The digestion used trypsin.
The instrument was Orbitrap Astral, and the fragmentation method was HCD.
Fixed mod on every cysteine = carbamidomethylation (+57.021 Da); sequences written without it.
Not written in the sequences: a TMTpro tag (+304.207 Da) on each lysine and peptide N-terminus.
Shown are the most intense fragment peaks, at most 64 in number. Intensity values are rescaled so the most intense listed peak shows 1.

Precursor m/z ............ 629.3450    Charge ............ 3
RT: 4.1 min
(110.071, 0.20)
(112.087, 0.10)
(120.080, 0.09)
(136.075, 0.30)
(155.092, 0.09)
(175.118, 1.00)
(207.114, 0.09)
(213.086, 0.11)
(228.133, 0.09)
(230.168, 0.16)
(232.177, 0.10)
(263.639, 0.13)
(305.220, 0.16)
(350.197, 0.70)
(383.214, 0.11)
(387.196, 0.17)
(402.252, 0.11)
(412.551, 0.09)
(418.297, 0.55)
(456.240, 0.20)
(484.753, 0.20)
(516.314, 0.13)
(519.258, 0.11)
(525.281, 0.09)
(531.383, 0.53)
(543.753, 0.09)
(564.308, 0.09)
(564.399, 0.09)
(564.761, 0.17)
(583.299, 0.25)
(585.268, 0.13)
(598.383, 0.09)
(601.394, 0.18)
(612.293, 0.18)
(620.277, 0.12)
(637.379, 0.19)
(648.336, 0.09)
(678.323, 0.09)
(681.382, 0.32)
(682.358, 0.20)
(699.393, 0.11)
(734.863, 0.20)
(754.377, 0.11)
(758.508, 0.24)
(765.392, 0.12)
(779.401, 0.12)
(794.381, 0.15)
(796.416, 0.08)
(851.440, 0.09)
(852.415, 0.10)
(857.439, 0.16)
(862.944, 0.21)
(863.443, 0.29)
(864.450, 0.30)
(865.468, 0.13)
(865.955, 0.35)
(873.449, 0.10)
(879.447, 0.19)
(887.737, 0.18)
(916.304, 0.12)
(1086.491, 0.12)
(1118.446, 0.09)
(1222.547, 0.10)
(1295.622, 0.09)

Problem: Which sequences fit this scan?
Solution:
1. IIVQCGPDVGRPDR [very strong]

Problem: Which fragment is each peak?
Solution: 175.12 = y1 | 387.20 = y3 | 699.39 = y6 | 350.20 = y6 2+ | 456.24 = y8 2+ | 484.75 = y9 2+ | 564.76 = y10 2+ | 678.32 = y12 2+ | 734.86 = y13 2+ | 418.30 = b1 | 531.38 = b2 | 758.51 = b4 | 525.28 = y4-H2O | 263.64 = y4-NH3 2+ | 583.30 = y5-NH3 | 681.38 = y6-H2O | 682.36 = y6-NH3 | 796.42 = y7-H2O | 620.28 = y11-NH3 2+ | 213.09 = int(PD) | 228.13 = int(VQ) | 112.09 = imm(R-NH3)

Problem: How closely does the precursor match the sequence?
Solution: Using the theoretical m/z of 629.3461, one obtains an error of -1.7 ppm.